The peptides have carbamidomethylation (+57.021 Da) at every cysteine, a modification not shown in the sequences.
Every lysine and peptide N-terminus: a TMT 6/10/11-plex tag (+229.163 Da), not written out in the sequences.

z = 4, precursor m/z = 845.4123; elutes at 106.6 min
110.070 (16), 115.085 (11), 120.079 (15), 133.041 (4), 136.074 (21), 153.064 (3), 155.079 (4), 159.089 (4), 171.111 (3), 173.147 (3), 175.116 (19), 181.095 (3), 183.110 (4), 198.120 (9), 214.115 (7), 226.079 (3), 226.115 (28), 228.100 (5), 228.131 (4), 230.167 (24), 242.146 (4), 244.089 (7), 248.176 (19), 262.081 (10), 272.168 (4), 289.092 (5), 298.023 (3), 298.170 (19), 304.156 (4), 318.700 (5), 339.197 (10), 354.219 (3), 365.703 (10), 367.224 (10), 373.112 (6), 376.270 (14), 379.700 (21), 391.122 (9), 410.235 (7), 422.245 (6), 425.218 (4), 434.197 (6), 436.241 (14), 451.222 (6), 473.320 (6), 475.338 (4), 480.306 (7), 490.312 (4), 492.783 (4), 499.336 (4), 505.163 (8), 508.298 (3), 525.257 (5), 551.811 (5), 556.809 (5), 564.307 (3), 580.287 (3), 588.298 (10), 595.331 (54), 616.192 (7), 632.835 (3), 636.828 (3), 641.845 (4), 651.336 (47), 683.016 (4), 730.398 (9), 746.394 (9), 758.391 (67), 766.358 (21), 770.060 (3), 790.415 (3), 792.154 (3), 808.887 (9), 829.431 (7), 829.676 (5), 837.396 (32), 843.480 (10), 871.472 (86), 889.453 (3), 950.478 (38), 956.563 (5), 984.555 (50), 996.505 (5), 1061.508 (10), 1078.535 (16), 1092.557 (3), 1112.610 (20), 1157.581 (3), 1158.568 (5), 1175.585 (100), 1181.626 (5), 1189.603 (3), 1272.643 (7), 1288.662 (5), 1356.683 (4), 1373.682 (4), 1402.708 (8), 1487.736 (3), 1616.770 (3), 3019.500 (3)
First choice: HLDYLIQCTNEM(ox)NVNIPQLADSLFER 99%
PTMs: oxidation on M12; Molecular formula: C144[13C]4H233N38[15N]O47S2; Theoretical neutral mass: 3377.6587 Da; Error: -11.4 ppm; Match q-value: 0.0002; Measured neutral mass: 3377.620 Da; Residues whose order the peaks leave open: M12-V14
Peak assignments:
imm H	110.07
imm F	120.08
imm C(cam)	133.04
imm Y	136.07
y1+	175.12
int. NV	214.12
int. NE-H2O	226.08
y3++	226.12
int. NI	228.13
whole tag	230.17
int. IQ	242.15
int. NE	244.09
int. CT	262.08
int. QC	289.09
b3++	298.17
y2+	304.16
int. IPQ	339.20
b1+	367.22
int. NEM(ox)-H2O	373.11
b4++	379.70
int. NEM(ox)	391.12
int. PQLA	410.24
y3-NH3+	434.20
b5++	436.24
y3+	451.22
b2+	480.31
b6++	492.78
int. CTNE	505.16
int. PQLAD	525.26
b7++	556.81
y4+	564.31
y10++	588.30
b3+	595.33
b8++	636.83
y5+	651.34
a4+	730.40
b4+	758.39
y6+	766.36
b11++	808.89
y7+	837.40
a5+	843.48
b5+	871.47
y8+	950.48
a6+	956.56
b6+	984.56
y9-NH3+	1061.51
y9+	1078.54
b7+	1112.61
y10-H2O+	1157.58
y10-NH3+	1158.57
y10+	1175.59
b8+	1272.64
y11+	1288.66
b9+	1373.68
y12+	1402.71
b10+	1487.74
b11+	1616.77

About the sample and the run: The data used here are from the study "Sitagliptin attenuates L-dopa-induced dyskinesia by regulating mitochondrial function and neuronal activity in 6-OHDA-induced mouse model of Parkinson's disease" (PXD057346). The sample was taken from Mus musculus. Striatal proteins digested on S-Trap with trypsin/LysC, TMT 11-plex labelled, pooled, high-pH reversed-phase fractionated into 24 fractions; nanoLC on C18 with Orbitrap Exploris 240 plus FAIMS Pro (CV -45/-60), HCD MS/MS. Recorded for this sample: run type: fraction series; material: striatum; mixed conditions: vehicle + L-dopa and sitagliptin + L-dopa; fraction: fraction 07. The protease used was trypsin. Instrument: Orbitrap Exploris 240; fragmentation: HCD.